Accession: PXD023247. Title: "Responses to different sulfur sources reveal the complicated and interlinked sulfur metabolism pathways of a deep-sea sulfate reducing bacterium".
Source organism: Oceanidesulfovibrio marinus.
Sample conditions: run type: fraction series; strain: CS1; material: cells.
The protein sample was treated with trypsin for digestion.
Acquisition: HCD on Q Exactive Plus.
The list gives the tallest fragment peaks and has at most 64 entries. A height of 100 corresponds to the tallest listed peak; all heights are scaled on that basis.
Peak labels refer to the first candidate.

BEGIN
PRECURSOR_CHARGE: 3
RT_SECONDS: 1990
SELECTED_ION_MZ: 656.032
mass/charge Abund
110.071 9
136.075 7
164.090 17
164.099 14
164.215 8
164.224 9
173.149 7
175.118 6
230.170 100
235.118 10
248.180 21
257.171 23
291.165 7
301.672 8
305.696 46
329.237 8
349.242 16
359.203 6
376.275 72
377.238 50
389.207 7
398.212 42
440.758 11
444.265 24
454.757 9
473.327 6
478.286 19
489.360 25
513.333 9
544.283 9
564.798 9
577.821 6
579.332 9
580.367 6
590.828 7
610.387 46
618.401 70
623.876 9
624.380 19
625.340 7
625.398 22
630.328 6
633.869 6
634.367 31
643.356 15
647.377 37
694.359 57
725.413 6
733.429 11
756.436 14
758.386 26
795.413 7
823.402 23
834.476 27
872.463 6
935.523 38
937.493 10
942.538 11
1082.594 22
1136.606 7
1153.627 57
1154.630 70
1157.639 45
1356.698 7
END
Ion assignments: y1 (376.28); y2 (513.33); y2^2 (257.17); y3 (610.39); y3^2 (305.70); y4 (725.41); b1 (329.24); b2 (444.27); b3^2 (291.17); b5 (795.41); b5^2 (398.21); b6^2 (454.76); b8^2 (564.80); b10 (1356.70); y8-NH3 (1154.63); y8-NH3^2 (577.82); b5-H2O^2 (389.21); imm(H) (110.07); imm(Y) (136.08); intact tag (230.17)
Possible identities:
1) (+229.16)-VN(+0.98)HVDIYGIDPHK(+229.16) (confident, 99%)
Modified residues: a TMT 6/10/11-plex tag on the N-terminus, deamidation on N2 and a TMT 6/10/11-plex tag on K13
Elemental formula: C84[13C]8H142N20[15N]2O25
Monoisotopic mass: 1965.0726 Da
Organism: Oceanidesulfovibrio marinus
Precursor neutral mass: 1965.074 Da
Stretches of unproven order: V4-D5, Y7-G8